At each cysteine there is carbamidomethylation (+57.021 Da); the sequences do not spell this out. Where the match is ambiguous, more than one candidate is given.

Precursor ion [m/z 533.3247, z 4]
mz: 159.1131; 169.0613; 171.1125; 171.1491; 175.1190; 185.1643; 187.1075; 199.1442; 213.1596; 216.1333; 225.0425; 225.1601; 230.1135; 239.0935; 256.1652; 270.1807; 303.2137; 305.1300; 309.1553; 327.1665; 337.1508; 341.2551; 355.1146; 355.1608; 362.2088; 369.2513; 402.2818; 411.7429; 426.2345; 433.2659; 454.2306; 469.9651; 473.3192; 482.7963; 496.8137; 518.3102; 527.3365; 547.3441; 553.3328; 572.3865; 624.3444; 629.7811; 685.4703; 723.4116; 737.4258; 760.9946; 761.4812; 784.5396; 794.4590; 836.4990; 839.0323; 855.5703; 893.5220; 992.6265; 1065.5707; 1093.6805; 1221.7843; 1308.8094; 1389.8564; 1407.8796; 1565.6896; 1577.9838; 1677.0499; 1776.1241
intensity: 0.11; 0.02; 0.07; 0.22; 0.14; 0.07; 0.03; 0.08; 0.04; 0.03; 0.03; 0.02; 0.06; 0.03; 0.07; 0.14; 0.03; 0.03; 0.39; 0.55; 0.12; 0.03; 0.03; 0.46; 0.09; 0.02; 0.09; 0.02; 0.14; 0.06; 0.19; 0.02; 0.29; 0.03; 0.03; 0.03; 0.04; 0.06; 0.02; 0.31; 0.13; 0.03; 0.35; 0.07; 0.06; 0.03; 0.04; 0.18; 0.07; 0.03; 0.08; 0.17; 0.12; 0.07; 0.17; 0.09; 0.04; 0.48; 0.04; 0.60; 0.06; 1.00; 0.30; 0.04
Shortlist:
- (-17.03)-QGSVVVGIVSKTHAVLVAVKR (confident, 99%)
Modified residues: cyclisation to pyroglutamate on the N-terminus; Theoretical neutral mass: 2129.2685 Da; Backbone bonds with an ion: 18 of 20; Observed mass: 2129.270 Da; Residues whose order the peaks leave open: Q1-G2, S3-V4
Fragment ions: 1577.9838 is y15+, 1407.8796 is y13+, 327.1665 is a4+, 1308.8094 is y12+, 355.1608 is b4+, 685.4703 is y6+, 572.3865 is y5+, 1677.0499 is y16+, 473.3192 is y4+, 171.1491 is int VV-CO, 454.2306 is b5+, 784.5396 is y7+, 855.5703 is y8+, 270.1807 is int VGI, 426.2345 is a5+, 175.1190 is y1+, 337.1508 is b4-H2O+, 159.1131 is int SV-CO, 1093.6805 is y10+, 402.2818 is y3+, 839.0323 is y16++, 199.1442 is int VV, 723.4116 is b8+, 256.1652 is int VVG, 992.6265 is y9+, 171.1125 is int GI, 185.1643 is int IV-CO, 547.3441 is y10++, 1389.8564 is y13-H2O+, 1776.1241 is y17+, 1221.7843 is y11+, 213.1596 is int IV, 216.1333 is int SK, 760.9946 is y14++, 187.1075 is int SV, 303.2137 is y2+, 469.9651 is y13+++, 169.0613 is b2+, 553.3328 is b17+++, 369.2513 is int VVGI

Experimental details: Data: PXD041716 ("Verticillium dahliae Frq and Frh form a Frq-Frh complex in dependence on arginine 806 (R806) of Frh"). The origin of the sample is Verticillium dahliae JR2. The sample: strain: JR2; material: mycelium; medium: simulated xylem medium; time: 2 days; extract: GFP pull-down eluate. The proteins were cleaved with trypsin. MS/MS acquired on Q Exactive HF. Where isotope peaks gave a fragment's charge, it was converted to its singly charged m/z.